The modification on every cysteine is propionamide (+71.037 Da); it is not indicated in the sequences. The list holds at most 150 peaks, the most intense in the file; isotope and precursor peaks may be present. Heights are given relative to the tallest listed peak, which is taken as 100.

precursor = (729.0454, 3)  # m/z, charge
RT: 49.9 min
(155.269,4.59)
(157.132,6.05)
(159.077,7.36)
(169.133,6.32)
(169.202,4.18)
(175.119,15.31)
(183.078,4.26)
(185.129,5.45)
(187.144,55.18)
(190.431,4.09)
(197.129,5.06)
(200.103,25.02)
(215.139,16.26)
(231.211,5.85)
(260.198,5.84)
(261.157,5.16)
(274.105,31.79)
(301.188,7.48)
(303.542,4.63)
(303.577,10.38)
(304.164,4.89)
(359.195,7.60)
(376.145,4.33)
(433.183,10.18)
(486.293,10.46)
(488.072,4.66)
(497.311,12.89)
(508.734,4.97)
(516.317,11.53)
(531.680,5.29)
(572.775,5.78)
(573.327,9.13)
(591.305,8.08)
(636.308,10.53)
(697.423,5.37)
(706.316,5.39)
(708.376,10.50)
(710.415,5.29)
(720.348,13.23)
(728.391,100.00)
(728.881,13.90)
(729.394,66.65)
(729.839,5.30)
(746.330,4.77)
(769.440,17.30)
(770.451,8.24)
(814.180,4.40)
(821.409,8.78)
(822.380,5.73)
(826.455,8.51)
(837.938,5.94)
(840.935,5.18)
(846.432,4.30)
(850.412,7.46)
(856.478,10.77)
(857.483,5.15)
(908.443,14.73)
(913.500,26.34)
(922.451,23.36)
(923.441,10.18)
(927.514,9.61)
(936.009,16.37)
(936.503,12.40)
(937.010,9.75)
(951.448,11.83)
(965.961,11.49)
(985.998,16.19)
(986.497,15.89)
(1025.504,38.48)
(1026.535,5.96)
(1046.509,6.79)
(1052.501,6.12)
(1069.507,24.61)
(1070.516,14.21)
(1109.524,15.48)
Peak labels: 187.144 is a2; 197.129 is b2-H2O; 215.139 is b2; 260.198 is y2; 486.293 is y4; 573.327 is y5; 769.440 is y7; 850.412 is b16++; 856.478 is y8; 857.483 is y8 isotope; 927.514 is y9; 985.998 is y18++; 986.497 is y18++ isotope
Peptide call: TLSDVEDQKELASPVSPELK (90%)
Modifications: none; Calculated monoisotopic mass: 2184.1162 Da; Error: -0.8 ppm; Protein: Ubiquitin protein ligase E3 component n-recognin 4 (UBR4, A0AAA9TU63); Position in protein: 233-252; Protein's organism: Bos taurus; Precursor neutral mass: 2184.114 Da
Looks chimeric with: SAADSISESIPVGPK/2 at m/z 729.38, with 159.077 is b2; 301.188 is y3; 497.311 is y5; 697.423 is y7; 913.500 is y9

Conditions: Organism(s): Bos taurus. Conditions of this sample: strain: German Holstein; material: kidney cortex and medulla; medium: total mixed ration, 15% crude protein. The peptides result from digestion with trypsin. Instrument used: Q Exactive HF.